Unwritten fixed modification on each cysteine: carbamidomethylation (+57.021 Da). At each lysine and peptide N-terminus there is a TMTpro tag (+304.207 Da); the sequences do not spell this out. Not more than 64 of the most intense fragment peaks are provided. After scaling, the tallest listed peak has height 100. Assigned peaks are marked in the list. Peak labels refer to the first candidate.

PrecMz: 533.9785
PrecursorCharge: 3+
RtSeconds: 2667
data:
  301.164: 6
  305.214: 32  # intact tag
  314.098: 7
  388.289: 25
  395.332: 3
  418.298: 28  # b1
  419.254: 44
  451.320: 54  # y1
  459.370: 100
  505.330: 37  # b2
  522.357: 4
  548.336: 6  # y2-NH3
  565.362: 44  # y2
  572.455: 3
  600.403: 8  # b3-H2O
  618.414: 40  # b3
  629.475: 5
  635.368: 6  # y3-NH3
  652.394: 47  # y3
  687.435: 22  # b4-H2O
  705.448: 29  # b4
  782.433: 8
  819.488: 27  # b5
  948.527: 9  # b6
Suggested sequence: ISLSNESNK
Match confidence: 0.99
Other contenders: none in contention
Elemental formula: C56[13C]14H120N14[15N]4O23
Cleavages seen: 8 of 8
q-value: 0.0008
Source protein: Glycogen phosphorylase, liver form (PYGL, P06737)
Protein's organism: Homo sapiens
Neutral mass: 1598.914 Da
Residues whose order the peaks leave open: none

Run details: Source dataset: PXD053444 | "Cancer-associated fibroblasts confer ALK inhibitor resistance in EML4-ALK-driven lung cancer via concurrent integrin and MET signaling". In terms of species, the sample is from Homo sapiens. The study asks how cancer-associated fibroblasts make EML4-ALK-driven non-small cell lung cancer cells resistant to ALK kinase inhibitors. Cell-type-specific labelling with amino acid precursors (CTAP) was combined with TMTpro 16-plex expression proteomics to compare cancer cells in monoculture and in coculture with fibroblasts, treated with vehicle (DMSO) or an ALK inhibitor, with 4 replicates each. All runs here are high-pH fractions of one multiplexed pool. Sample details: run type: fraction series; extract: whole proteome (no phospho-enrichment); tmt channels: vehicle (DMSO) or ALK inhibitor (AL1), monoculture or coculture with fibroblasts, 4 replicates each; fraction: 18. Proteins were cut into peptides with trypsin. Spectra were acquired on Q Exactive.